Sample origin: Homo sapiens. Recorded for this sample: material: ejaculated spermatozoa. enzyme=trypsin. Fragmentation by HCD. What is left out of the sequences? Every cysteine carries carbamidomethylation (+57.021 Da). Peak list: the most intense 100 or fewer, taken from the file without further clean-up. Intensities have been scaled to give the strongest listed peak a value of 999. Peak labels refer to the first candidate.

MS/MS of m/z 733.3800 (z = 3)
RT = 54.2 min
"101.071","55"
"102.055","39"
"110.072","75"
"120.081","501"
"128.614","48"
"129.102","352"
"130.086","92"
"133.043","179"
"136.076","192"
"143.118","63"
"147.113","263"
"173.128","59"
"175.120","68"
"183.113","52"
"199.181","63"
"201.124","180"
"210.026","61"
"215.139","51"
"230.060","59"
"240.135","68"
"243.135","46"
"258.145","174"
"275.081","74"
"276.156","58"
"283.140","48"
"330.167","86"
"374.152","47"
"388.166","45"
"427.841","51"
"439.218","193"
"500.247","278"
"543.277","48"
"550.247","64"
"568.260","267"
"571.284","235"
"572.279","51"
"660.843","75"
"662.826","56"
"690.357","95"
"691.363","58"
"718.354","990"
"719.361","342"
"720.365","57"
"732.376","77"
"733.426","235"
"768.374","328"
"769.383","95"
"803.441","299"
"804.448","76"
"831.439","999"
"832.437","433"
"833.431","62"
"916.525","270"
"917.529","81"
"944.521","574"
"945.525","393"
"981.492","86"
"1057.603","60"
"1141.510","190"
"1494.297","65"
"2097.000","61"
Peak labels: 147.113 = y1, 276.156 = y2, 439.218 = y3, 568.260 = y4, 768.374 = y6, 981.492 = y8, 1141.510 = y9, 500.247 = b4, 571.284 = b5, 718.354 = b6, 831.439 = b7, 944.521 = b8, 1057.603 = b9, 129.102 = y1-H2O, 130.086 = y1-NH3, 258.145 = y2-H2O, 550.247 = y4-H2O, 690.357 = a6, 803.441 = a7, 916.525 = a8, 173.128 = int SL-CO, 183.113 = int SL-H2O, 201.124 = int SL, 215.139 = int LE-CO, 243.135 = int LE, 275.081 = int CN, 330.167 = int SLE, 374.152 = int CNV, 388.166 = int ICN, 102.055 = immonium E, 120.081 = immonium F, 133.043 = immonium C(cam), 136.076 = immonium Y, 691.363 = a6 isotope, 719.361 = b6 isotope, 720.365 = b6 2nd isotope, 769.383 = y6 isotope, 804.448 = a7 isotope, 832.437 = b7 isotope, 917.529 = a8 isotope, 945.525 = b8 isotope
Shortlist:
1. RVEDAFILICNVSLEYEK (prob. 0.99)
Modified residues: only the fixed ones
Theoretical neutral mass: 2197.1089 Da
Error: +4.2 ppm
Share of listed intensity explained: 87%
Bond coverage: 12 of 17
Taxon: Homo sapiens
Order not shown by the fragments: R1-D4, N11-V12, S13-L14